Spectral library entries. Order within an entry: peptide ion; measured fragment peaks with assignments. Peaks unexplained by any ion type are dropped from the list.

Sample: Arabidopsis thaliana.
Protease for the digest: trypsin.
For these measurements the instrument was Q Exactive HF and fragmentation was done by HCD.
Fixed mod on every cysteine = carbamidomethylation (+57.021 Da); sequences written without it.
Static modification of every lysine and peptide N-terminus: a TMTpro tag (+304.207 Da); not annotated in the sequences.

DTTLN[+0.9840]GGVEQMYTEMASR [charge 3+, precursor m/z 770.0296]
	101.071, 149 [immonium Q]
	102.055, 211 [immonium E]
	104.053, 190 [immonium M]
	136.076, 486 [immonium Y]
	157.097, 158 [int. GV]
	173.056, 172 [int. N[+0.9840]G]
	175.119, 388 [y1]
	230.077, 318 [int. N[+0.9840]GG]
	240.098, 260 [int. EQ-H2O]
	258.108, 193 [int. EQ]
	262.151, 178 [y2]
	333.188, 198 [y3]
	420.241, 255 [b1]
	464.228, 412 [y4]
	521.289, 228 [b2]
	593.271, 281 [y5]
	604.326, 452 [b3-H2O]
	622.336, 940 [b3]
	694.318, 629 [y6]
	717.408, 170 [b4-H2O]
	735.421, 801 [b4]
	850.447, 269 [b5]
	857.382, 999 [y7]
	907.468, 228 [b6]
	946.480, 148 [b7-H2O]
	964.489, 819 [b7]
	988.422, 589 [y8]
	1063.558, 170 [b8]
	1099.454, 170 [y9-NH3]
	1116.480, 314 [y9]
Estimated probability: 99%